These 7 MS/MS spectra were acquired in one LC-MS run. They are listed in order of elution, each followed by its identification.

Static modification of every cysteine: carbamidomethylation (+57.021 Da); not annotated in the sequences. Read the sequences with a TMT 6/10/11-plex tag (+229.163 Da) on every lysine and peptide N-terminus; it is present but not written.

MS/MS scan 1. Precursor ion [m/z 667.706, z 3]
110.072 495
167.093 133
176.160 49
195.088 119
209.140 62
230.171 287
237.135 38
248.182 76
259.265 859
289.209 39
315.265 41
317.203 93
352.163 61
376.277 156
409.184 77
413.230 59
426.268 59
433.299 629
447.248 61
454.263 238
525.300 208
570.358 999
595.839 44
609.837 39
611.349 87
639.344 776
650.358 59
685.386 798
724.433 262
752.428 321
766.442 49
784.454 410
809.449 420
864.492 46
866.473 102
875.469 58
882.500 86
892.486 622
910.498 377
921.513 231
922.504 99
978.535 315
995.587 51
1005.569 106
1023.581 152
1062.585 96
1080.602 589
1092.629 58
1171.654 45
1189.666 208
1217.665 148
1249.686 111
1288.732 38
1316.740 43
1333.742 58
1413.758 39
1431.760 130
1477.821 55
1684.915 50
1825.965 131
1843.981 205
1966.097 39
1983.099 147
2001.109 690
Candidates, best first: {"SHANIGTIGHVDHGK": 0.99}
Monoisotopic mass: 2000.0958 Da; Residues the ladder does not order: none
Ion assignments:
570.358: y(3)
685.386: y(4)
639.344: b(4)
2001.109: parent
433.299: y(2)
892.486: b(7)-H2O
1080.602: b(9)
110.072: immonium H
809.449: b(6)
784.454: y(5)
910.498: b(7)
752.428: b(5)
978.535: y(7)
230.171: intact tag
724.433: a(5)
454.263: b(2)
921.513: y(6)
525.300: b(3)
1189.666: a(10)
376.277: y(1)
1023.581: b(8)
1217.665: b(10)
167.093: int. GH-CO
1431.760: b(12)
195.088: int. GH
1249.686: y(10)
1005.569: b(8)-H2O
1062.585: b(9)-H2O
317.203: b(1)
611.349: a(4)
882.500: a(7)
409.184: int. GHVD
209.140: int. HV-CO
352.163: int. HVD
650.358: b(11)-NH3(2+)
426.268: a(2)
995.587: a(8)
1684.915: y(14)
766.442: y(5)-H2O
1316.740: b(11)
1413.758: b(12)-H2O
289.209: a(1)
237.135: int. HV
1288.732: a(11)

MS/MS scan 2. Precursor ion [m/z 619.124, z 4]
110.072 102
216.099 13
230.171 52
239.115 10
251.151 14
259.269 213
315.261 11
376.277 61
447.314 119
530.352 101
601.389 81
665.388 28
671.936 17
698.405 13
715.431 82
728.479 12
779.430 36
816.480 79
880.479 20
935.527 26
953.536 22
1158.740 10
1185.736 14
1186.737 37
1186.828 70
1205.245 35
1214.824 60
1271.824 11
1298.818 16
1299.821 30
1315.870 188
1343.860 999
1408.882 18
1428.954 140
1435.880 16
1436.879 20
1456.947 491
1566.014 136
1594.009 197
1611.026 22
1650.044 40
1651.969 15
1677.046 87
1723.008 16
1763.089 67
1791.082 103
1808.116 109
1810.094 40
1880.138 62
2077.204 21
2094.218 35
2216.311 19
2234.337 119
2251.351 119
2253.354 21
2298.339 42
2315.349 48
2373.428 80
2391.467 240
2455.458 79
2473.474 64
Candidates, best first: {"KKGNVEIHTNAM[Oxidation]AK": 0.99}
Monoisotopic mass: 2472.4658 Da; Residues the ladder does not order: K1-V5
Ion assignments:
1343.860: b(6)
1456.947: b(7)
1594.009: b(8)
1315.870: a(6)
1428.954: a(7)
1566.014: a(8)
447.314: y(2)
1791.082: b(10)-H2O
110.072: immonium H
530.352: y(3)-CH4SO
1677.046: b(9)-H2O
715.431: y(5)-CH4SO
601.389: y(4)-CH4SO
816.480: y(6)-CH4SO
1186.828: a(5)
2473.474: parent
1880.138: b(11)
376.277: y(1)
1214.824: b(5)
230.171: intact tag
779.430: y(5)
665.388: y(4)
935.527: y(13)-NH3(2+)
953.536: y(7)-CH4SO
880.479: y(6)
251.151: int. IH
216.099: int. TN
239.115: int. HT

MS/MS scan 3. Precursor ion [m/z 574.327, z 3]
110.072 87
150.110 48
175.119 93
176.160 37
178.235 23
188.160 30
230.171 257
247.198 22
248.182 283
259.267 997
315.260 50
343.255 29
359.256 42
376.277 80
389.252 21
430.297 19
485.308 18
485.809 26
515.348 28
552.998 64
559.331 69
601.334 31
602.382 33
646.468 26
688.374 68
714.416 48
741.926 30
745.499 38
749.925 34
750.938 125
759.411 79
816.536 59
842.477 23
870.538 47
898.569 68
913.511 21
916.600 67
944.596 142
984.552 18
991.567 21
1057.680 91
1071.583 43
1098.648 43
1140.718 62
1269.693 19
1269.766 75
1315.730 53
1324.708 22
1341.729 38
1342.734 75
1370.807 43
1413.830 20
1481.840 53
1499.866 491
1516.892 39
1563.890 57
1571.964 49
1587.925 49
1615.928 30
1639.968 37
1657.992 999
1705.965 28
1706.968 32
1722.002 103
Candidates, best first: {"LTDEAPM[Oxidation]VSKR": 0.90}
Monoisotopic mass: 1719.9595 Da; Residues the ladder does not order: T2-D3, P6-K10
Ion assignments:
230.171: intact tag
175.119: y(1)
759.411: b(5)
559.331: b(3)
688.374: b(4)
898.569: y(6)-CH4SO
552.998: parent-CH4SO(3+)
315.260: a(1)
1098.648: y(8)-CH4SO
602.382: y(3)-NH3
343.255: b(1)
515.348: y(2)-NH3

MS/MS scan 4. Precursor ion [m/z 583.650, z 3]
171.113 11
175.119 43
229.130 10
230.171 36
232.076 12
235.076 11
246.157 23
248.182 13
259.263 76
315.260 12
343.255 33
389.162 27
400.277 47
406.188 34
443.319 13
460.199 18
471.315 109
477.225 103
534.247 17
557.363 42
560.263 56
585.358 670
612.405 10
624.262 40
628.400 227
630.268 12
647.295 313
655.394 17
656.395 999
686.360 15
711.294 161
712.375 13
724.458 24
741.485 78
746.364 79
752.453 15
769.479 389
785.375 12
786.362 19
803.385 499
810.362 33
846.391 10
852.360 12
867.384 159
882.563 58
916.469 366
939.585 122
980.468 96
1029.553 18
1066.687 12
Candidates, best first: {"LGANAILGVSM[Oxidation]ACAR": 0.99}
Monoisotopic mass: 1747.9276 Da; Residues the ladder does not order: none
Ion assignments:
656.395: b(5)
585.358: b(4)
803.385: y(8)-CH4SO
769.479: b(6)
916.469: y(9)-CH4SO
647.295: y(6)-CH4SO
628.400: a(5)
711.294: y(6)
867.384: y(8)
939.585: b(8)
471.315: b(3)
477.225: y(4)
980.468: y(9)
746.364: y(7)-CH4SO
741.485: a(6)
882.563: b(7)
560.263: y(5)-CH4SO
400.277: b(2)
175.119: y(1)
557.363: a(4)
624.262: y(5)
230.171: intact tag
406.188: y(3)
343.255: b(1)
810.362: y(7)
389.162: y(3)-NH3
246.157: y(2)
460.199: y(4)-NH3
1029.553: y(10)-CH4SO
752.453: b(6)-NH3
443.319: a(3)
232.076: int. AC
315.260: a(1)
235.076: int. SM[Oxidation]
171.113: int. LG
229.130: y(2)-NH3

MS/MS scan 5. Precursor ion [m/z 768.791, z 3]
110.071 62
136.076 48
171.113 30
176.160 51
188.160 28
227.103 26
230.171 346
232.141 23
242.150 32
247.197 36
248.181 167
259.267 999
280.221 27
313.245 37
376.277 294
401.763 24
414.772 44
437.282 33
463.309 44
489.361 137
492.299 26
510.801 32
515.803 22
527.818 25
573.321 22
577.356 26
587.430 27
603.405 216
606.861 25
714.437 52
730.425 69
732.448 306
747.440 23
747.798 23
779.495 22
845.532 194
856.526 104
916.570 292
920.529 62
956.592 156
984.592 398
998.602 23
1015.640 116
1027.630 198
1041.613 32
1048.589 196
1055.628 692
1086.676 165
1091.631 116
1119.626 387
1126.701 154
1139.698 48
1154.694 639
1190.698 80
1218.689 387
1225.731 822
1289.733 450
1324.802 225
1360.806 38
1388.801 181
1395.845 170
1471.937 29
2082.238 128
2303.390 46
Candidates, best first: {"KGM[Oxidation]EQAVAVAIENLK": 0.99}
Monoisotopic mass: 2303.3491 Da; Residues the ladder does not order: G2-E4
Ion assignments:
1225.731: b(8)-CH4SO
1055.628: b(6)-CH4SO
1154.694: b(7)-CH4SO
1289.733: b(8)
984.592: b(5)-CH4SO
1218.689: b(7)
1119.626: b(6)
230.171: intact tag
732.448: y(4)
376.277: y(1)
916.570: y(6)
1324.802: b(9)-CH4SO
603.405: y(3)
1048.589: b(5)
845.532: y(5)
1388.801: b(9)
1395.845: b(10)-CH4SO
1086.676: y(8)
489.361: y(2)
1015.640: y(7)
1091.631: a(6)
1190.698: a(7)
730.425: b(10)(2+)
920.529: b(4)
714.437: y(4)-H2O
1360.806: a(9)
242.150: int. AVA
587.430: b(1)
573.321: y(14)(3+)

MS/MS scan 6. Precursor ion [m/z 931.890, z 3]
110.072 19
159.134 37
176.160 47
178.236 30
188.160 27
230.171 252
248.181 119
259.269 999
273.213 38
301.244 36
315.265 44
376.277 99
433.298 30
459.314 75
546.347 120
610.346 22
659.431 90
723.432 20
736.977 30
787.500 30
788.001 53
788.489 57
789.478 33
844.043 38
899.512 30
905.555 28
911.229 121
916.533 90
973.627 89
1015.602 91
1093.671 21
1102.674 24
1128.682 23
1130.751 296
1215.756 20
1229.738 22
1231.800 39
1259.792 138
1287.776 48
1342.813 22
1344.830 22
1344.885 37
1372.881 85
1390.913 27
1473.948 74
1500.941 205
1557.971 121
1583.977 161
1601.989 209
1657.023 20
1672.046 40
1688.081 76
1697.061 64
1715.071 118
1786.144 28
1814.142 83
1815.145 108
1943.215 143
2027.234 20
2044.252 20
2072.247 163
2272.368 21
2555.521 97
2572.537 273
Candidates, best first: {"AKKDELQTIVQELSM[Oxidation]K": 0.99}
Monoisotopic mass: 2792.6493 Da; Residues the ladder does not order: A1-D4, Q11-E12, S14-M15
Ion assignments:
1130.751: b(4)
230.171: intact tag
1601.989: b(8)
1500.941: b(7)
1583.977: b(8)-H2O
1259.792: b(5)
546.347: y(3)-CH4SO
1715.071: b(9)
1815.145: b(10) M+1
376.277: y(1)
1015.602: y(7)-CH4SO
916.533: y(6)-CH4SO
659.431: y(4)-CH4SO
1372.881: b(6)
1814.142: b(10)
459.314: y(2)-CH4SO
1697.061: b(9)-H2O
1231.800: a(5)
273.213: a(1)
1344.885: a(6)
1786.144: a(10)
1128.682: y(8)-CH4SO
1229.738: y(9)-CH4SO
610.346: y(3)
723.432: y(4)

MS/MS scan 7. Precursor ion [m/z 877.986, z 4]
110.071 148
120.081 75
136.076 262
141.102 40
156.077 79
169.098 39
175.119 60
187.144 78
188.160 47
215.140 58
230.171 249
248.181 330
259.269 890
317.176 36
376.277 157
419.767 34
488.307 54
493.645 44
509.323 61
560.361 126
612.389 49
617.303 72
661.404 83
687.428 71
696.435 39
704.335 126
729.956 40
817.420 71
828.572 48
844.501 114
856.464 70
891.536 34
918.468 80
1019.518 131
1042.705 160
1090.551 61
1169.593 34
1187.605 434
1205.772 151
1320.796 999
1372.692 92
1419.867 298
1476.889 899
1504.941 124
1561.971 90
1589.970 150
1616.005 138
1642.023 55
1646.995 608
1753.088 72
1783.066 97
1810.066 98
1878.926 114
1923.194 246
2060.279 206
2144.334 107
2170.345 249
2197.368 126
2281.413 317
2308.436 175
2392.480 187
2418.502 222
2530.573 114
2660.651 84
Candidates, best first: {"KLQTLYDVGLGYITLGQPATTLSGGEAQR": 0.99}
Monoisotopic mass: 3507.9343 Da; Residues the ladder does not order: K1-Q3, T4-L5, I13-L15, G16-Q17, G24-Q28
Ion assignments:
1320.796: b(7)
1476.889: b(9)
1646.995: b(11)
1187.605: y(12)
1419.867: b(8)
136.076: immonium Y
230.171: intact tag
1042.705: b(5)
1205.772: b(6)
1589.970: b(10)
1019.518: y(10)
704.335: y(7)
1810.066: b(12)
1372.692: y(14)
1561.971: a(10)
918.468: y(9)
187.144: int. TL-CO
617.303: y(6)
817.420: y(8)
1090.551: y(11)
175.119: y(1)
215.140: int. TL
828.572: b(3)
141.102: int. PA-CO
169.098: int. PA
1169.593: y(12)-H2O

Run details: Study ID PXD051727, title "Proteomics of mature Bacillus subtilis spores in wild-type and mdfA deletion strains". The sample was sourced from Bacillus subtilis PY79. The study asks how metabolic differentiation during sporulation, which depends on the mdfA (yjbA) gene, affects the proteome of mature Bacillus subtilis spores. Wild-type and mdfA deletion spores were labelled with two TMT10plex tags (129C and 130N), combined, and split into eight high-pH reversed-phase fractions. Experimental condition: strain: PY79; material: mature spores; extract: high pH reversed-phase peptide fraction; fraction: 7. Enzymatic digestion was performed using trypsin. The instrument used was Orbitrap Fusion.